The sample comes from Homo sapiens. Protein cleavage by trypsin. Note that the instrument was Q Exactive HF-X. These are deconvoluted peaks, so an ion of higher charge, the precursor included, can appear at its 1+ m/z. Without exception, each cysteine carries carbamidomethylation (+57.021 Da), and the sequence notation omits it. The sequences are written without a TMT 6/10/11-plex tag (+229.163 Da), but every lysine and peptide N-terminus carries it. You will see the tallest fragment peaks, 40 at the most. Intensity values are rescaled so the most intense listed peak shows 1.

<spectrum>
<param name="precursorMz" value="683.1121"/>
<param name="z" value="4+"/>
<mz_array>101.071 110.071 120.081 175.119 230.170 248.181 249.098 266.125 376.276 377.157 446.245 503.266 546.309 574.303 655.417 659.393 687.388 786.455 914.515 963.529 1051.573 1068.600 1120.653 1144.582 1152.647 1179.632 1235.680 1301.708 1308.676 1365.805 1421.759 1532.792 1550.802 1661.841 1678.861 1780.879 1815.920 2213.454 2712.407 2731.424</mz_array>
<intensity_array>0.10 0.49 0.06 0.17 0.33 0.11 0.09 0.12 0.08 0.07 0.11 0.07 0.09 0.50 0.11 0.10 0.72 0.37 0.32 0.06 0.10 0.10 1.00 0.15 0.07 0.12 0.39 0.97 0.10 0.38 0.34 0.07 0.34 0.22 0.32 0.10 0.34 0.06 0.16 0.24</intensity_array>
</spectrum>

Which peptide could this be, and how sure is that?
TDGALVQHQEWDGKESTITR (confidence 99%)

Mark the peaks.
m/z 1120.653: y_8
m/z 687.388: b_5
m/z 574.303: b_4
m/z 110.071: H immonium
m/z 1235.680: y_9
m/z 786.455: b_6
m/z 1421.759: y_10
m/z 1815.920: y_13
m/z 1550.802: y_11
m/z 230.170: whole tag
m/z 914.515: b_7
m/z 1678.861: y_12
m/z 1661.841: y_12-NH3
m/z 175.119: y_1
m/z 266.125: QH internal
m/z 1179.632: b_9
m/z 446.245: b_2
m/z 1051.573: b_8
m/z 101.071: Q immonium
m/z 659.393: a_5
m/z 1308.676: b_10
m/z 546.309: a_4
m/z 1532.792: y_11-H2O
m/z 503.266: b_3

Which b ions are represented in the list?
b2, b3, b4, b5, b6, b7, b8, b9 and b10.